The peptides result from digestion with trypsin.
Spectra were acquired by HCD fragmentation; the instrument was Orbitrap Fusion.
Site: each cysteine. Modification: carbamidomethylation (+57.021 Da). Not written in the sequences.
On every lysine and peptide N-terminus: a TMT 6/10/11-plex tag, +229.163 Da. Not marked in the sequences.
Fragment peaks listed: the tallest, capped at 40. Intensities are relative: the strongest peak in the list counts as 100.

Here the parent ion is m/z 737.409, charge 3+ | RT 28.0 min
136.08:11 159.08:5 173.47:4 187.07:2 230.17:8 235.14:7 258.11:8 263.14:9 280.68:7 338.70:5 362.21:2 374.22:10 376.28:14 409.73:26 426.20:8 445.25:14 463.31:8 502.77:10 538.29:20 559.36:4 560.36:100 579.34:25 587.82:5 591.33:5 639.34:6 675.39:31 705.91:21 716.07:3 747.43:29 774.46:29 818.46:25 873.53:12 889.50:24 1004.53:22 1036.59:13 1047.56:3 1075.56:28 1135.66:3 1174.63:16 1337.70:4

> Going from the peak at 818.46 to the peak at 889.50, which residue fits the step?
The gap is 71.04, which matches alanine (A), residue mass 71.04.

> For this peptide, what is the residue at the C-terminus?
Residue: lysine (K).

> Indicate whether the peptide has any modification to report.
Yes (deamidation on N8).

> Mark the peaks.
376.28 [y1 +K] | 463.31 [y2 +S] | 560.36 [y3 +P] | 280.68 [y3^2] | 675.39 [y4 +D] | 774.46 [y5 +V] | 873.53 [y6 +V] | 1036.59 [y7 +Y] | 1135.66 [y8 +V] | 579.34 [b3 +TFT] | 747.43 [b5 +PA] | 818.46 [b6 +A] | 889.50 [b7 +A] | 1004.53 [b8 +N(+0.98)] | 1075.56 [b9 +A] | 1174.63 [b10 +V] | 1337.70 [b11 +Y] | 159.08 [internal AN(+0.98)-CO] | 187.07 [internal AN(+0.98)] | 235.14 [internal VY-CO] | 258.11 [internal AAN(+0.98)] | 263.14 [internal VY] | 426.20 [internal PAAAN(+0.98)] | 136.08 [imm(Y)] | 230.17 [tag ion]

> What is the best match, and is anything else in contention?
TFTPAAAN(+0.98)AVYVVDPSK
Match probability: 99%

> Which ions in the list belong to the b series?
b3, b5, b6, b7, b8, b9, b10 and b11.

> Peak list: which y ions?
y1, y2, y3, y4, y5, y6, y7 and y8.

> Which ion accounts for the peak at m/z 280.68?
Peak at m/z 280.68, assigned y3^2: the last 3 residues (PSK), charge 2+.